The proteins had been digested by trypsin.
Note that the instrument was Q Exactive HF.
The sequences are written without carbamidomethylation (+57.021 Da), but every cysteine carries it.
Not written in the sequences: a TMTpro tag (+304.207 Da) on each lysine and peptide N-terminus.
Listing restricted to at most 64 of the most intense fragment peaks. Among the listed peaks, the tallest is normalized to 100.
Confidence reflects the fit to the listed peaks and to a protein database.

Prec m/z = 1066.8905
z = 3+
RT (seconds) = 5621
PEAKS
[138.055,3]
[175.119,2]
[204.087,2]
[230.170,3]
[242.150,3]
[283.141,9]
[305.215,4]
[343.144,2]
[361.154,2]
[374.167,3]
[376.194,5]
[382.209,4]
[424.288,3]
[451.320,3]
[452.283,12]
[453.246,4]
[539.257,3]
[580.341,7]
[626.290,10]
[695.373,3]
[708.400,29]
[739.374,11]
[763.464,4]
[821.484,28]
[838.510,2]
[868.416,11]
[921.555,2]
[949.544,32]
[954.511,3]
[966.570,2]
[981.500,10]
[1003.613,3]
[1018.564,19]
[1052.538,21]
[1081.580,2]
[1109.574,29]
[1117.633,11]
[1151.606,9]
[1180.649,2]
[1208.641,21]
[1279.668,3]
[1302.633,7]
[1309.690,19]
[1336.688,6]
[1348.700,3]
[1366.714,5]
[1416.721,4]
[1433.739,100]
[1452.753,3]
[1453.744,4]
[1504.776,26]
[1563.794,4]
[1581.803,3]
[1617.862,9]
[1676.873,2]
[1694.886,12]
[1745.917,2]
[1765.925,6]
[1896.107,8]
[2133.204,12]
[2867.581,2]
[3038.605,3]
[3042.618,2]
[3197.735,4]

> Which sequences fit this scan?
#1 FGAQLQCVTGSQLAPGQVALEISYGGSR (confidence 99%)

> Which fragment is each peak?
175.119 y1; 242.150 int. QL; 283.141 int. PGQ; 305.215 intact tag; 343.144 int. CVT-H2O; 361.154 int. CVT; 374.167 int. TGSQ; 376.194 y4; 382.209 int. PGQV; 424.288 a1; 452.283 b1; 453.246 int. PGQVA; 539.257 y5; 580.341 b3; 626.290 y6; 708.400 b4; 739.374 y7; 821.484 b5; 868.416 y8; 949.544 b6; 981.500 y9; 1052.538 y10; 1081.580 a7; 1109.574 b7; 1151.606 y11; 1180.649 a8; 1208.641 b8; 1279.668 y12; 1309.690 b9; 1336.688 y13; 1348.700 b10-H2O; 1366.714 b10; 1416.721 y14-NH3; 1433.739 y14; 1453.744 b11; 1504.776 y15; 1563.794 b12-H2O; 1581.803 b12; 1617.862 y16; 1676.873 b13-H2O; 1694.886 b13; 1745.917 y17; 1765.925 b14
Another precursor seems to contribute: FPTFNFEDPKFEVLDKPQS, charge 3, m/z 1066.58; its peaks: 763.464 y4; 1302.633 b8; 1896.107 y11; 2867.581 b16